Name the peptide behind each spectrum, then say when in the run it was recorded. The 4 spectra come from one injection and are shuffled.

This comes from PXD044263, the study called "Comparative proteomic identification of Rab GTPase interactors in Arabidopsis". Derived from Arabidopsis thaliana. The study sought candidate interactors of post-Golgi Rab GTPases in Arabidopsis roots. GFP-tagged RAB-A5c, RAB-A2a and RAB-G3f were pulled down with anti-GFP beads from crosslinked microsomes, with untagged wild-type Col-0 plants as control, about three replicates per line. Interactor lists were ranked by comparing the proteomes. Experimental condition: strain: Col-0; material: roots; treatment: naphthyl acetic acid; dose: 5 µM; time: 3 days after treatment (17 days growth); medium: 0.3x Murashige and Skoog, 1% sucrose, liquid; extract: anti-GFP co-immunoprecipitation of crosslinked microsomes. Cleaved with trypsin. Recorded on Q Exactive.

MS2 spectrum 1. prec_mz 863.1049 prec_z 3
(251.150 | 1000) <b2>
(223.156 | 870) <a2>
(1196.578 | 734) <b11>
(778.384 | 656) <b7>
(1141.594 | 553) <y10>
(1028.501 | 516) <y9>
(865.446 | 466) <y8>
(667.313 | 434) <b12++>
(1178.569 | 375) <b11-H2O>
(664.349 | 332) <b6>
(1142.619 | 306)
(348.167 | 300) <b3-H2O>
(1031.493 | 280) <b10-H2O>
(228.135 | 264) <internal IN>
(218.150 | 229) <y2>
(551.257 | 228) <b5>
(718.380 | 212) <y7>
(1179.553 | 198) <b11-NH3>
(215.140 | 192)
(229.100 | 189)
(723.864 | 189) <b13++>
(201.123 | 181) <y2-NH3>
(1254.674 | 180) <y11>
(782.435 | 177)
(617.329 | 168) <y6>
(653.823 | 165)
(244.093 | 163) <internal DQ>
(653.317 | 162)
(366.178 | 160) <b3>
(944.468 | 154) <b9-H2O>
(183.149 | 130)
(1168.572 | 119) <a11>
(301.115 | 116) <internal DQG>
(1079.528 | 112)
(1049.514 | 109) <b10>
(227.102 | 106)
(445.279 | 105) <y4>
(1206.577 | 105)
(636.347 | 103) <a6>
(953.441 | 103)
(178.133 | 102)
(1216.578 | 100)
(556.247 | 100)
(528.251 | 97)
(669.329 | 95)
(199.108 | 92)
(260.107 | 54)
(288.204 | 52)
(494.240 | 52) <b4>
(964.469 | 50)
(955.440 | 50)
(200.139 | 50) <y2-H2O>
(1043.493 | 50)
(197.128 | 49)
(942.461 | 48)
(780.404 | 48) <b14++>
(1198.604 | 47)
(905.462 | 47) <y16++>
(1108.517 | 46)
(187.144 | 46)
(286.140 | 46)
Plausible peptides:
- HLDQGINPSSFHLIYFTGDNLAK [99%]
Recorded at 70.6 min

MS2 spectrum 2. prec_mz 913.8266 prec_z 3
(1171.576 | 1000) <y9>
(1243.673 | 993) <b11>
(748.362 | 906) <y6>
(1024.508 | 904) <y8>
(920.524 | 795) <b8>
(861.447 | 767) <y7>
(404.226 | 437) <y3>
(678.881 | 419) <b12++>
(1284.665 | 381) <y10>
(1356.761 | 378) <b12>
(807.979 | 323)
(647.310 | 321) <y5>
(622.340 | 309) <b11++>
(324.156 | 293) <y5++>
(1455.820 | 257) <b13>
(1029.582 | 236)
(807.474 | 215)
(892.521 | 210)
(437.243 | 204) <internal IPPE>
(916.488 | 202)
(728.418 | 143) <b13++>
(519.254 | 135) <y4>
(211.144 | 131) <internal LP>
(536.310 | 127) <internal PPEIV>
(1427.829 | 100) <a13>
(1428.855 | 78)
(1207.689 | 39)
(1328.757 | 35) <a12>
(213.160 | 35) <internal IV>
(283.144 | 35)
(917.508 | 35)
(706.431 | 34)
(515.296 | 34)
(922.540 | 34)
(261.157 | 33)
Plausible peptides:
- VDLPERPIPPEIVIFYITQDTQR [98%]
Recorded at 92.1 min

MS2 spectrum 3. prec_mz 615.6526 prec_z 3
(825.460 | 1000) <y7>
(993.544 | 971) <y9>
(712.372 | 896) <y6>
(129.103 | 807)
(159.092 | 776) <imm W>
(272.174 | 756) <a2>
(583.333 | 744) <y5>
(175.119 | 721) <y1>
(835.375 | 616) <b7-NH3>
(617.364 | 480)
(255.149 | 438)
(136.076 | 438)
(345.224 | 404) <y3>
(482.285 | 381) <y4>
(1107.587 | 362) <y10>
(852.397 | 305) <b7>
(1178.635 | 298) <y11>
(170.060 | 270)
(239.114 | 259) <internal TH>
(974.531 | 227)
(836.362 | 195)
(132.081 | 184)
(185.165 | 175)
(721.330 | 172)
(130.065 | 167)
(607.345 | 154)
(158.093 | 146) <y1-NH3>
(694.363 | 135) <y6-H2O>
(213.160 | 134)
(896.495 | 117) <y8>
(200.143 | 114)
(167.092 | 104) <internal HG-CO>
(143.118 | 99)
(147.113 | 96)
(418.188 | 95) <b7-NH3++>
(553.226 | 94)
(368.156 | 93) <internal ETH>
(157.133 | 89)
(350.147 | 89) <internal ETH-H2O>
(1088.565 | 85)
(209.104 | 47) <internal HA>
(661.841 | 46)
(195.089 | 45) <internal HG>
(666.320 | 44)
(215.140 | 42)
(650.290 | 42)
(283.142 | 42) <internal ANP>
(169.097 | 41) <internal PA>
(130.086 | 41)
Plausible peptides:
- WLETHANPALETHGIR [99%]
Recorded at 43.6 min

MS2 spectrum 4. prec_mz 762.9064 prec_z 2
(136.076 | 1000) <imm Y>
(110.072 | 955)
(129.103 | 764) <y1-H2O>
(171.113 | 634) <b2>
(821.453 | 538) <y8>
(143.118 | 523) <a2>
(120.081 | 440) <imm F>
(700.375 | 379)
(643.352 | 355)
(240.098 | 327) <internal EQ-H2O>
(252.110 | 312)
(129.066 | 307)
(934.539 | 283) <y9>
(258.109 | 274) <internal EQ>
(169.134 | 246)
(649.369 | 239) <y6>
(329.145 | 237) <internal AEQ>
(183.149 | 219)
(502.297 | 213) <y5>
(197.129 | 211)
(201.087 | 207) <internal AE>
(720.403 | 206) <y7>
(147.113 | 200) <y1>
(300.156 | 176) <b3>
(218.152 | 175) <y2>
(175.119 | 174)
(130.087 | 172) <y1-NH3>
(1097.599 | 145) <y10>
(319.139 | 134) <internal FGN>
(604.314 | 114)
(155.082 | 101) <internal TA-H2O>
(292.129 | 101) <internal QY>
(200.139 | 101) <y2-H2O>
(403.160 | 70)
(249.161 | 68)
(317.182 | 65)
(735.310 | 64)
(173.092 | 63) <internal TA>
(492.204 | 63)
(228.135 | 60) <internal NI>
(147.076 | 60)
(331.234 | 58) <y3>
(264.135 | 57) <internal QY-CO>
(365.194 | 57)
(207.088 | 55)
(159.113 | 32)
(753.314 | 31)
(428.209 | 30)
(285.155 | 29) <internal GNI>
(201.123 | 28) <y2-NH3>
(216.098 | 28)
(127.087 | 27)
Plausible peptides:
- VAEQYITAFGNIAK [99%]
Recorded at 63.9 min